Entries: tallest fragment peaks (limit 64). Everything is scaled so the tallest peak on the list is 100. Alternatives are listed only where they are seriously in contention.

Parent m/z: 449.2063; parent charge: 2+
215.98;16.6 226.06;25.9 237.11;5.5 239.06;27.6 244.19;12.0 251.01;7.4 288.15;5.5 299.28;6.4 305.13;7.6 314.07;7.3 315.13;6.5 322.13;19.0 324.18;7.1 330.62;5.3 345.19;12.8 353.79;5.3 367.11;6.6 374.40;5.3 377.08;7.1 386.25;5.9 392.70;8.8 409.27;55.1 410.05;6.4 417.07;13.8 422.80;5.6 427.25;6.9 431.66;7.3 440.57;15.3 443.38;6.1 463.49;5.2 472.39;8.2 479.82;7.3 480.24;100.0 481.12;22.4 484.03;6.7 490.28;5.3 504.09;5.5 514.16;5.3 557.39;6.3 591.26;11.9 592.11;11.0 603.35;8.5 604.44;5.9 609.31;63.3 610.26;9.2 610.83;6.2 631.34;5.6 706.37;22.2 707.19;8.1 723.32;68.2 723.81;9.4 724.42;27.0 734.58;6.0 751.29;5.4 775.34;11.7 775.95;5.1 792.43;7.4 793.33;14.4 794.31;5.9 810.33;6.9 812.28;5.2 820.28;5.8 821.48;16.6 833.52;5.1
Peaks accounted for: y2 +FR = 322.13, y3 +S = 409.27, y4 +A = 480.24, y5 +E = 609.31, y6 +N = 723.32, y7 +S = 810.33, y5-H2O = 591.26, y7-H2O = 792.43, y7-NH3 = 793.33, y6-NH3 or b7-NH3 = 706.37, y4 isotope = 481.12, y5 isotope = 610.26, y7-NH3 isotope = 794.31
Top hit: SSNEASFR (very strong, 99%)
Chemical formula: C36H56N12O15 | Calculated mass: 896.3988 Da | Error: -0.8 ppm | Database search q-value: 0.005 | Precursor neutral mass: 896.398 Da

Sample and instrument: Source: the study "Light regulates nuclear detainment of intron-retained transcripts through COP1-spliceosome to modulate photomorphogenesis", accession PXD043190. The sample under study is from Arabidopsis thaliana. Experimental condition: genotype: DCS6 overexpression (YFP tag); treatment: immunoprecipitation bait DCS6 (YFP tag). Digestion enzyme: trypsin. Acquisition details: instrument Orbitrap Fusion, fragmentation HCD. Fragments were measured at unit resolution, so match them within 0.5 m/z.